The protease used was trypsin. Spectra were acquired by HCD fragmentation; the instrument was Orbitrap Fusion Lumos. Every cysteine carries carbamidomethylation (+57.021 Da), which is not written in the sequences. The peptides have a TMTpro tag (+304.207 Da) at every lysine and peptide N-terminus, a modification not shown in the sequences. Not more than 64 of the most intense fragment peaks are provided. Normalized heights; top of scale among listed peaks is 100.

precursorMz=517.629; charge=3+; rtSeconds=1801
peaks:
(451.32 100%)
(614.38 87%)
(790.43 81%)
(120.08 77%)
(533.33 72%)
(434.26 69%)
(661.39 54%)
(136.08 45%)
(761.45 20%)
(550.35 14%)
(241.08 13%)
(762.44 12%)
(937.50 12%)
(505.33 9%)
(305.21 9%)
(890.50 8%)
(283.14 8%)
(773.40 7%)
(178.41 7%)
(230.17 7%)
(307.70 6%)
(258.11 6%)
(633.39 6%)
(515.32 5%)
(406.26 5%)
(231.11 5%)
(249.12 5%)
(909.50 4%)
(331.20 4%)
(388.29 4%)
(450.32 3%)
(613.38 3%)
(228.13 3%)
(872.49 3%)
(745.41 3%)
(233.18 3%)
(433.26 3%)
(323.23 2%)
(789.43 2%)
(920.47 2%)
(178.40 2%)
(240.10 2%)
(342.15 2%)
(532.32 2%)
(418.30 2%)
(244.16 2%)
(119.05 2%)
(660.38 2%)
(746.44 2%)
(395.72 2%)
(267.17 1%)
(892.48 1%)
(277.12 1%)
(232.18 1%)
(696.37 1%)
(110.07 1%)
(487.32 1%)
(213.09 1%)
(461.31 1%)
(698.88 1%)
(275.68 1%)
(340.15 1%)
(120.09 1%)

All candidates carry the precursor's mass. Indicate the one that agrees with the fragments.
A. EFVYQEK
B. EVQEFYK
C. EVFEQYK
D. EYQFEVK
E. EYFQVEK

Candidate B. Per candidate, the matched b and y ions number 2 for A, 10 for B, 6 for C, 2 for D and 2 for E.

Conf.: 0.99
Ions assigned:
120.08,Imm-F
136.08,Imm-Y
228.13,internal VQ
240.10,internal QE-H2O
249.12,internal EF-CO
258.11,internal QE
277.12,internal EF
305.21,cleaved tag
307.70,y2++
406.26,a1
434.26,b1
451.32,y1
505.33,a2
515.32,b2-H2O
533.33,b2
614.38,y2
633.39,a3
661.39,b3
761.45,y3
762.44,a4
773.40,b4-NH3
790.43,b4
872.49,y4-H2O
890.50,y4
909.50,a5
920.47,b5-NH3
937.50,b5